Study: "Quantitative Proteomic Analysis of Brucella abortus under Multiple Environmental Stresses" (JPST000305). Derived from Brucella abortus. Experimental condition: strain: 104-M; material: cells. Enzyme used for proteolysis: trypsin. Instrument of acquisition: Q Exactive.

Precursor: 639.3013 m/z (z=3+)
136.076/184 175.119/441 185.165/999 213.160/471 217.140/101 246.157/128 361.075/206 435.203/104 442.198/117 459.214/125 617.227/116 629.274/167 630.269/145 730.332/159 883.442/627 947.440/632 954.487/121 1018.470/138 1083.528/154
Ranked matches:
1. VLEDPSQEAPEYVHM[Oxidation]R | strong
Modified residues: oxidation on M15
Precursor error: +2.0 ppm
Explained intensity: 77%
Bonds covered: 6 of 15
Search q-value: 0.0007
Source protein: Argininosuccinate synthase (argG, Q57FU2)
Location: 196-211
Organism: Brucella abortus
Precursor neutral mass: 1914.882 Da
Residues the ladder does not order: V1-L2, E3-D4, P5-E8, P10-V13, H14-M15
Assigned peaks:
  136.076 immonium Y
  175.119 y1
  185.165 a2
  213.160 b2
  459.214 y3
  730.332 y12++
  883.442 y7-CH4SO
  947.440 y7
  1018.470 y8
  1083.528 y9-CH4SO